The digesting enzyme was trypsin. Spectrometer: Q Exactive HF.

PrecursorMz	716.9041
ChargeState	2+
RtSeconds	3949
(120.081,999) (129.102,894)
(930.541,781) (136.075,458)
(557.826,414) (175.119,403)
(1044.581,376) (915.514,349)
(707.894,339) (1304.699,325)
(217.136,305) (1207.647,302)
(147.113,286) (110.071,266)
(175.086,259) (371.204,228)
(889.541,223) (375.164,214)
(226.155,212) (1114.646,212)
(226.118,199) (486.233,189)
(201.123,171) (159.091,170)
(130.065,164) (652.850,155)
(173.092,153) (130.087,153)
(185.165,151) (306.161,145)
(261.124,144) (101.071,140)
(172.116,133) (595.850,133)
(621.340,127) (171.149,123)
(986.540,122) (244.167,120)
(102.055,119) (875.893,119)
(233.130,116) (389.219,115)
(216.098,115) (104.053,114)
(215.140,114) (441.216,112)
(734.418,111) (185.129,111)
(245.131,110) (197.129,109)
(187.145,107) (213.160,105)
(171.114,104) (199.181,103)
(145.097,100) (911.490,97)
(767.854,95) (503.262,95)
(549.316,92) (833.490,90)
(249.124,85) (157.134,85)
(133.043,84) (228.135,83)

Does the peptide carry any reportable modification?
Modifications to report: none.

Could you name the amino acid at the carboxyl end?
Arginine, R.

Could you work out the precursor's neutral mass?
Using (m/z − 1.00728) × 2, the mass is 1431.794 Da.

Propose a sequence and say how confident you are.
KPYNPVLGEIFR
Confidence: firm, 99%

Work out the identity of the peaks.
102.06: immonium E; 120.08: immonium F; 136.08: immonium Y; 171.11: int LG; 175.12: y1; 185.17: int VL-CO; 197.13: int PV; 213.16: int VL; 226.16: b2; 233.13: int PY-CO; 261.12: int PY; 371.20: b3-H2O; 375.16: int PYN; 389.22: b3; 486.23: b4-NH3; 503.26: b4; 621.34: y5; 652.85: y11(2+); 707.89: precursor-H2O(2+); 734.42: y6; 833.49: y7; 930.54: y8; 1044.58: y9; 1207.65: y10; 1304.70: y11

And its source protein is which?
Oxysterol-binding protein (A0A7M7QYC6), residues 437 to 448; it is shared, with other genes numbering 2.

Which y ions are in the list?
y1, y5, y6, y7, y8, y9, y10 and y11.